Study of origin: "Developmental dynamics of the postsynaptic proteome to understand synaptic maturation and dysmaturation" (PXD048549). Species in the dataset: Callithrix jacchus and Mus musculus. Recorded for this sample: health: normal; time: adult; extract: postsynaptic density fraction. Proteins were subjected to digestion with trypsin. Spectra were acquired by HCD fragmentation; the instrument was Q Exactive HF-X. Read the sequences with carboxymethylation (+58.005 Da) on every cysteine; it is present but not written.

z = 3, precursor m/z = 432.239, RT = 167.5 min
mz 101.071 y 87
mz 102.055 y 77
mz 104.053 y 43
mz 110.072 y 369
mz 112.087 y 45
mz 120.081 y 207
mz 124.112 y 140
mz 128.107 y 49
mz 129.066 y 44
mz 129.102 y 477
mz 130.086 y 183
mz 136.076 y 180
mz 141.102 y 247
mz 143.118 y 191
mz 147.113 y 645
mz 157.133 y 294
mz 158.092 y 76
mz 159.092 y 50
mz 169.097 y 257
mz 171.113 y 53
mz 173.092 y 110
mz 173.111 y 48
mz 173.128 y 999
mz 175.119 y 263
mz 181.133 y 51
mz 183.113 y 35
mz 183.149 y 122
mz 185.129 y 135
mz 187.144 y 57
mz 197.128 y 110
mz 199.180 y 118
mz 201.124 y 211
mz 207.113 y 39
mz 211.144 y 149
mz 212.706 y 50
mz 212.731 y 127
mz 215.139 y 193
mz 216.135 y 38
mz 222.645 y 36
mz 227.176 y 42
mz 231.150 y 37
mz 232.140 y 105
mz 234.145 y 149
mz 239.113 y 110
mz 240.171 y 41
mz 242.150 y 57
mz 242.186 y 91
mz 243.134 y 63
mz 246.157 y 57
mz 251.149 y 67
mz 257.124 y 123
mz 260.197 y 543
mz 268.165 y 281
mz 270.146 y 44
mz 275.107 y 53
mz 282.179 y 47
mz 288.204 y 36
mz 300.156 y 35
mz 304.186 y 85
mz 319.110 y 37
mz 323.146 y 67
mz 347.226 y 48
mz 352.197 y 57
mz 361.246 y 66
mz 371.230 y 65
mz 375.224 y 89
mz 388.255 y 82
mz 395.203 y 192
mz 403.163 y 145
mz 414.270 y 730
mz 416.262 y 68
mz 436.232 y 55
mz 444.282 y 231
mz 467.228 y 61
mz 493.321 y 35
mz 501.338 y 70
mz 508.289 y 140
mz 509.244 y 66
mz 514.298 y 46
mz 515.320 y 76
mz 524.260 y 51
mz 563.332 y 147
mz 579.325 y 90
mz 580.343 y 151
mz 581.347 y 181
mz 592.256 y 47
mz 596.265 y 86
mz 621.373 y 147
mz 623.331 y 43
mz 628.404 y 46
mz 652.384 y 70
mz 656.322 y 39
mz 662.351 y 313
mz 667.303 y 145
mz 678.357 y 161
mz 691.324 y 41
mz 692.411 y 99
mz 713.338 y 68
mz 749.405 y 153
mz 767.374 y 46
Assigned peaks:
y1: 147.113
y2: 234.145
y3: 347.226
y4: 444.282
y4^2+: 222.645
y5: 515.320
y6: 628.404
b2: 239.113
b3: 352.197
b4: 467.228
b5: 596.265
b6: 667.303
y1-18: 129.102
y1-17: 130.086
y2-18: 216.135
imm(E): 102.055
imm(H): 110.072
Best candidate: THLDEALAPLSK
Probability correct: 99%
Mods: none; Elemental formula: C57H95N15O19; Cleavages seen: 10 of 11; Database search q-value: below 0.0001; Protein match: VGF nerve growth factor inducible (VGF, A0A8I4A4D3); Taxon: Callithrix jacchus; Observed mass: 1293.695 Da; Order not fixed by the main ion series: T1-H2